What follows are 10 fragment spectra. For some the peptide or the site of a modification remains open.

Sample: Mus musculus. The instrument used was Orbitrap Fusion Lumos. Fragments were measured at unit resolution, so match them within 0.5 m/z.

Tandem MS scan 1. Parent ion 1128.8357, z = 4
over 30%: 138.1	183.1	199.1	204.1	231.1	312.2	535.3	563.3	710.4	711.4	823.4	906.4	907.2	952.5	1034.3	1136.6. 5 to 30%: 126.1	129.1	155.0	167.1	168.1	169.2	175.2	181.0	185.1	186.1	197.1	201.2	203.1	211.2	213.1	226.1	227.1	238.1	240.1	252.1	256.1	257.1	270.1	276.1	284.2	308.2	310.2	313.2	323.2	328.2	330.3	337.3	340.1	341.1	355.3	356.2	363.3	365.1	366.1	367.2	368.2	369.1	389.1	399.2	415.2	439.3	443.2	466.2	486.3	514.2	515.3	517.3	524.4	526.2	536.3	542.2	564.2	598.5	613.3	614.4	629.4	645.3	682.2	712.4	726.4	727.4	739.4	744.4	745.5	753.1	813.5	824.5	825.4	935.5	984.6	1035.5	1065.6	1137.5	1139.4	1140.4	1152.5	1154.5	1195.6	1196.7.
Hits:
1. VMVSPTEVDLT[+79.9663]PELIFQQQPLPTGPPLPTGLALELPATEHR (confidence 80%)
2. VMVS[+79.9663]PTEVDLTPELIFQQQPLPTGPPLPTGLALELPATEHR (confidence 15%)
The doubt is over which residue is modified.
Peak annotations (first sequence): y1 +R at 175.2 | y2 +H at 312.2 | y4 +TE at 542.2 | y5 +A at 613.3 | y6 +P at 710.4 | y7 +L at 823.4 | y8 +E at 952.5 | y9 +L at 1065.6 | y10 +A at 1136.6 | y17++ at 906.4 | y20++ +PTG at 1034.3 | y22++ +PL at 1139.4 | b2 +VM at 231.1 | b5 +VSP at 514.2 | b7 +TE at 744.4 | b2-H2O at 213.1 | b8-H2O at 825.4 | b11-H3PO4 at 1154.5 | y6 isotope at 711.4 | y7 isotope at 824.5 | y10 isotope at 1137.5

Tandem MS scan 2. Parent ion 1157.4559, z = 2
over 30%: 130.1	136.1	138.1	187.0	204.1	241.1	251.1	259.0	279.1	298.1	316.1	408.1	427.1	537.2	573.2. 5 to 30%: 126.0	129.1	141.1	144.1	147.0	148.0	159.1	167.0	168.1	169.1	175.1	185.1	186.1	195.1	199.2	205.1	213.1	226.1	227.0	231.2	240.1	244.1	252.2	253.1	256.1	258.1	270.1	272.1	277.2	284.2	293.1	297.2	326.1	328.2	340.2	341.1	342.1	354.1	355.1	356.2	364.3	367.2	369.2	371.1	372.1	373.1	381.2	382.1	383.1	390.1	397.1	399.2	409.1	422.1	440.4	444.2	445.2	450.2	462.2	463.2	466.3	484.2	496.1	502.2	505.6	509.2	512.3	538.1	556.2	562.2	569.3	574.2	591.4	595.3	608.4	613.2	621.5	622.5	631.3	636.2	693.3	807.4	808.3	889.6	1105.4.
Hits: no confident match

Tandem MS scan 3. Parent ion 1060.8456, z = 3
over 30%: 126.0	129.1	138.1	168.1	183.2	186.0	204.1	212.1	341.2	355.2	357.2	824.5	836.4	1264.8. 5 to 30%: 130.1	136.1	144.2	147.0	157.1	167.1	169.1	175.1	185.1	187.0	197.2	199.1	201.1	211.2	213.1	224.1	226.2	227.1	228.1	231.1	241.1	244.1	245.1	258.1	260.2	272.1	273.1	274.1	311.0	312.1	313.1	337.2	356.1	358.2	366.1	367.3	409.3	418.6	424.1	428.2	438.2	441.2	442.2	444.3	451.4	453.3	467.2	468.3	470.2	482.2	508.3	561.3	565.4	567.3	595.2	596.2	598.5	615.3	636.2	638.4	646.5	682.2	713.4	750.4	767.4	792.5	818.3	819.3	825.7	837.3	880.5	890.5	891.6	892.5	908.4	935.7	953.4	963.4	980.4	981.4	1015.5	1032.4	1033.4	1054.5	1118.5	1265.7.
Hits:
1. ITNHEDGS[+79.9663]PVNEPNETTPLTEPEKLPLK with an M+1 precursor (confidence 55%)
2. ITNHEDGSPVNEPNETT[+79.9663]PLTEPEKLPLK with an M+1 precursor (confidence 35%)
The doubt is over which residue is modified.
Peak annotations (first sequence): y1 +K at 147.0 | y2 +L at 260.2 | y3 +P at 357.2 | y4 +L at 470.2 | y7 +PEK at 824.5 | y8 +E at 953.4 | y9 +T at 1054.5 | y11 +PL at 1264.8 | b5 at 595.2 | y1-H2O at 129.1 | y4-NH3 at 453.3 | b8-H3PO4 at 836.4 | b8-H3PO4++ at 418.6 | b9-H3PO4++ at 467.2 | b10-H3PO4 at 1032.4 | b12-H3PO4++ at 638.4 | a4 at 438.2 | a6 at 682.2 | y7 isotope at 825.7 | b8-H3PO4 isotope at 837.3 | y11 isotope at 1265.7

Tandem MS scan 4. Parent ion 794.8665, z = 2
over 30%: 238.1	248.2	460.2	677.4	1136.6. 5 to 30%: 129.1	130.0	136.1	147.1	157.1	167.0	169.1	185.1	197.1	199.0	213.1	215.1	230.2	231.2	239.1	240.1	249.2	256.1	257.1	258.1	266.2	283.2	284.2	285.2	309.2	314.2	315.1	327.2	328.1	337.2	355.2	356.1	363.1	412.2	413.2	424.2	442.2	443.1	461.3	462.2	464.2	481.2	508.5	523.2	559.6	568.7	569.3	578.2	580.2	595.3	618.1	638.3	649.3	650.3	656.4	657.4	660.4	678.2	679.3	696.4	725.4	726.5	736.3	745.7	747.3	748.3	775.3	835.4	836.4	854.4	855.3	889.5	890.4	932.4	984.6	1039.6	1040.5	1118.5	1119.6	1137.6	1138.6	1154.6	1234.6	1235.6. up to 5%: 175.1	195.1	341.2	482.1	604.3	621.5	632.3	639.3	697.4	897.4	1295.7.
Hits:
1. VPSAPGQES[+79.9663]PVPDTK (confidence 99%)
Formula: C65H106N17O27P
Mass error: +0.2 ppm
Peak annotations: y1 +K at 147.1 | y2 +T at 248.2 | y4 +PD at 460.2 | y6 +PV at 656.4 | y7++ +S[+79.9663] at 412.2 | y11 at 1234.6 | b2 +VP at 197.1 | b3 +S at 284.2 | b4 +A at 355.2 | y1-H2O at 129.1 | y2-H2O at 230.2 | y4-H2O at 442.2 | y7-H3PO4 at 725.4 | y8-H3PO4 at 854.4 | y10-H3PO4 at 1039.6 | y11-H3PO4 at 1136.6 | y12-H3PO4++ at 604.3 | y14-H3PO4++ at 696.4 | b3-H2O at 266.2 | b4-H2O at 337.2 | b8-H2O at 748.3 | b9-H3PO4 at 835.4 | b10-H3PO4 at 932.4 | a2 at 169.1 | a3 at 256.1 | a4 at 327.2 | a5 at 424.2 | a6 at 481.2 | b4 isotope at 356.1 | y4-H2O isotope at 443.1 | y4 isotope at 461.3 | y6 isotope at 657.4 | y7-H3PO4 isotope at 726.5 | y11 isotope at 1235.6

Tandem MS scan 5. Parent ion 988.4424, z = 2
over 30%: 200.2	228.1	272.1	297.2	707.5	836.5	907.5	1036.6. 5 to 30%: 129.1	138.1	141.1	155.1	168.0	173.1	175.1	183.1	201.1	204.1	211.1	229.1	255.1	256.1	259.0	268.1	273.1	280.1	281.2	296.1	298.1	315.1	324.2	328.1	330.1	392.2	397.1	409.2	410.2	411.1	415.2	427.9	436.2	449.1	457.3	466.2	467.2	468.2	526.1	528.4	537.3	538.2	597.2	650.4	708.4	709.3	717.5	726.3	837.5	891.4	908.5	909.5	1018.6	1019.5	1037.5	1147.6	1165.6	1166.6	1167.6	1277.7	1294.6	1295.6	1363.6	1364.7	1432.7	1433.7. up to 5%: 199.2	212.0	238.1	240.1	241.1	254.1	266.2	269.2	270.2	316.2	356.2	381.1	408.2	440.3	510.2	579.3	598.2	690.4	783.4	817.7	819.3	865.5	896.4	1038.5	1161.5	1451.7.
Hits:
1. NISLSS[+79.9663]EEEAEGLAGHPR (confidence 85%)
2. NISLS[+79.9663]SEEEAEGLAGHPR (confidence 10%)
The doubt is over which residue is modified.
Formula: C78H127N24O34P
Mass error: +0.9 ppm
Peak annotations (first sequence): y1 +R at 175.1 | y2 +P at 272.1 | y3 +H at 409.2 | y4 +G at 466.2 | y5 +A at 537.3 | y6 +L at 650.4 | y7 +G at 707.5 | y8 +E at 836.5 | y9 +A at 907.5 | y10 +E at 1036.6 | y11 +E at 1165.6 | y12 +E at 1294.6 | b2 +NI at 228.1 | b3 +S at 315.1 | y2-H2O at 254.1 | y2-NH3 at 255.1 | y3-NH3 at 392.2 | y7-NH3 at 690.4 | y10-H2O at 1018.6 | y10-NH3 at 1019.5 | y11-H2O at 1147.6 | y13-H3PO4 at 1363.6 | b2-NH3 at 211.1 | b3-H2O at 297.2 | a2 at 200.2 | a7 at 783.4 | y4 isotope at 467.2 | y5 isotope at 538.2 | y7 isotope at 708.4 | y8 isotope at 837.5 | y9 isotope at 908.5 | y10 isotope at 1037.5 | y11 isotope at 1166.6 | y12 isotope at 1295.6 | y13-H3PO4 isotope at 1364.7

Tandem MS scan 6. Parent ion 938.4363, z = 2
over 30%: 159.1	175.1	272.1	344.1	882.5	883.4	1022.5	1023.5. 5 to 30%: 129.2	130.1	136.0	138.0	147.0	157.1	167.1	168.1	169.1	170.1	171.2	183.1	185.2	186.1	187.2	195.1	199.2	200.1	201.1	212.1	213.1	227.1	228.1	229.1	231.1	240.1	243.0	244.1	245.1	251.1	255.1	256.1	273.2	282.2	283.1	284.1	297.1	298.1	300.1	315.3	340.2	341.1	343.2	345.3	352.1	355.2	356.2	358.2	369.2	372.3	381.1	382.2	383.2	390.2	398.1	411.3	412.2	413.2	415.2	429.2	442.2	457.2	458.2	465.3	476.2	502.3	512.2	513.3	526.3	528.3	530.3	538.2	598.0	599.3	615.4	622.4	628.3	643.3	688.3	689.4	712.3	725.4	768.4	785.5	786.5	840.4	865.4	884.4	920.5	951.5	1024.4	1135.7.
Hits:
1. WLDDLLAS[+79.9663]PPPNSGSAR (confidence 99%)
Formula: C79H123N22O29P
Mass error: +0.9 ppm
Peak annotations: y1 +R at 175.1 | y4 +GSA at 390.2 | y7 +PNS at 688.3 | y8 +P at 785.5 | y9 +P at 882.5 | b2 +WL at 300.1 | b3 +D at 415.2 | b4 +D at 530.3 | b5 +L at 643.3 | y1-H2O at 157.1 | y2-NH3 at 229.1 | y9-NH3 at 865.4 | y10-H3PO4 at 951.5 | y11-H3PO4 at 1022.5 | b2-H2O at 282.2 | b4-H2O at 512.2 | a2 at 272.1 | a5 at 615.4 | y8 isotope at 786.5 | y9 isotope at 883.4 | y11-H3PO4 isotope at 1023.5

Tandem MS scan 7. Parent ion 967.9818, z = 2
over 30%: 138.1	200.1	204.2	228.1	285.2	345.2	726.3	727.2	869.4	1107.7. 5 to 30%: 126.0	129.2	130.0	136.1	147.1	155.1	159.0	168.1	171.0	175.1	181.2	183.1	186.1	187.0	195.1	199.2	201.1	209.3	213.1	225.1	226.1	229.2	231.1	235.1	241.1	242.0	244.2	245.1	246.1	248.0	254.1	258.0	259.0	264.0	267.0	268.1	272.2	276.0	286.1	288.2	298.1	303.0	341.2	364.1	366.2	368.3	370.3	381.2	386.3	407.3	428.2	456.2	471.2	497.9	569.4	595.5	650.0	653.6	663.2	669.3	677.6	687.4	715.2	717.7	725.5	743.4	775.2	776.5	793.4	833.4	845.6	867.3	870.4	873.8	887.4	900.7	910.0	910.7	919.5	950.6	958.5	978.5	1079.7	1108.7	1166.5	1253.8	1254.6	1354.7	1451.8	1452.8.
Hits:
1. NLGTPTSSTPRPSIT[+79.9663]PTK (confidence 55%)
2. NLGTPTSST[+79.9663]PRPSITPTK (confidence 25%)
3. NLGTPTSS[+79.9663]TPRPSITPTK (confidence 5%)
The doubt is over which residue is modified.
Peak annotations (first sequence): y1 +K at 147.1 | y2 +T at 248.0 | y3 +P at 345.2 | y6 +SIT[+79.9663] at 726.3 | y13++ at 727.2 | b2 +NL at 228.1 | b3 +G at 285.2 | b4 +T at 386.3 | y1-H2O at 129.2 | y2-NH3 at 231.1 | y4-H3PO4 at 428.2 | y7-H3PO4 at 725.5 | y9-H3PO4 at 978.5 | y10-H3PO4 at 1079.7 | y11-H3PO4 at 1166.5 | y12-H3PO4 at 1253.8 | y13-H3PO4 at 1354.7 | y14-H3PO4 at 1451.8 | b3-H2O at 267.0 | b3-NH3 at 268.1 | b4-H2O at 368.3 | a2 at 200.1

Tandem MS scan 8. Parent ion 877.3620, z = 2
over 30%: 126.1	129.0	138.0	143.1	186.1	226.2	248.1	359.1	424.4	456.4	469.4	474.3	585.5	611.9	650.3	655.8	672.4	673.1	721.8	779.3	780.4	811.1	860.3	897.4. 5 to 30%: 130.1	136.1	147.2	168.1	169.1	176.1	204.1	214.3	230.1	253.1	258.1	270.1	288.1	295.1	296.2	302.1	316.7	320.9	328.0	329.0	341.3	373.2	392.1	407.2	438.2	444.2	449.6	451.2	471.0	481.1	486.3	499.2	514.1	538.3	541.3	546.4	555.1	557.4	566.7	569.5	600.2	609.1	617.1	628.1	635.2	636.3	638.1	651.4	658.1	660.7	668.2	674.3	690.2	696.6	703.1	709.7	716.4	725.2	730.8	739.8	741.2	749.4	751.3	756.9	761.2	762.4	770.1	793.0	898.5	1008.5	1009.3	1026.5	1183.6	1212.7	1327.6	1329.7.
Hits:
1. AAADDGEEPKS[+79.9663]EPETK (confidence 98%)
Formula: C68H109N18O34P
Mass error: +0.2 ppm
Peak annotations: y1 +K at 147.2 | y2 +T at 248.1 | y4 +PE at 474.3 | y11++ at 655.8 | b2 +AA at 143.1 | b3 +A at 214.3 | b5 +DD at 444.2 | y1-H2O at 129.0 | y6-H3PO4 at 672.4 | y8-H3PO4 at 897.4 | y9-H3PO4 at 1026.5 | y11-H3PO4 at 1212.7 | y12-H3PO4 at 1327.6 | y13-H3PO4++ at 721.8 | a3 at 186.1

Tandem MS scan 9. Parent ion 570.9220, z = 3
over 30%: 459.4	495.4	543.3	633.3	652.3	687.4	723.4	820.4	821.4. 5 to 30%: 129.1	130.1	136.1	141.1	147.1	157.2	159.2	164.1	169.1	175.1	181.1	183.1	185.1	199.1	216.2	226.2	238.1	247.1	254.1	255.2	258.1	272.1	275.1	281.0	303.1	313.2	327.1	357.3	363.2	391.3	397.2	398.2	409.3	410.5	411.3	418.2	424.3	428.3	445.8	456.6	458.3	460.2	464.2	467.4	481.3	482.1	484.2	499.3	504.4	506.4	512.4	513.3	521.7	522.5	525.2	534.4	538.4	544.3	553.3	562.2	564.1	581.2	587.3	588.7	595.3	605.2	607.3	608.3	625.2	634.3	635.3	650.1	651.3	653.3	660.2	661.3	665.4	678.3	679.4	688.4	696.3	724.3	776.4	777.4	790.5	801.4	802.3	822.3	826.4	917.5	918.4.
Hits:
1. NTT[+79.9663]PTGAAPPAGMTSTR (confidence 55%)
2. NTTPT[+79.9663]GAAPPAGMTSTR (confidence 35%)
3. NT[+79.9663]TPTGAAPPAGMTSTR (confidence 5%)
The doubt is over which residue is modified.
Peak annotations (first sequence): y1 +R at 175.1 | y3 +ST at 363.2 | y4 +T at 464.2 | y5 +M at 595.3 | y6 +G at 652.3 | y7 +A at 723.4 | y8 +P at 820.4 | y9 +P at 917.5 | y9++ at 459.4 | b2 +NT at 216.2 | y1-H2O at 157.2 | y2-H2O at 258.1 | b10-H3PO4++ at 445.8 | b11-H3PO4++ at 481.3 | b2-NH3 or b3++ at 199.1 | y6 isotope at 653.3 | y7 isotope at 724.3 | y8 isotope at 821.4

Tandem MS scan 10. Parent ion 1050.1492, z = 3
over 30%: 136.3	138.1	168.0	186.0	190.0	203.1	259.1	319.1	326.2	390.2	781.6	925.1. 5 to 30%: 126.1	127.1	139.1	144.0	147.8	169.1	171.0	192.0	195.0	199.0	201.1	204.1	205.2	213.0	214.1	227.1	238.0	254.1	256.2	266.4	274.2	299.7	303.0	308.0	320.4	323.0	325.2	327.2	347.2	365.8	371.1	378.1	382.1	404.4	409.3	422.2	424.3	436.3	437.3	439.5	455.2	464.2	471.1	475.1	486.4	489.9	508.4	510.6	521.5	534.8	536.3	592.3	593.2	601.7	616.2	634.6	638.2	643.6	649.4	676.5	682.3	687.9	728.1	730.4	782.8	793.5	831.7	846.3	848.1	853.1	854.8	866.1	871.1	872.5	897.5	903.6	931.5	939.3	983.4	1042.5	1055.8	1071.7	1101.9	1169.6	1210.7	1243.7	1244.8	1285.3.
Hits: unassigned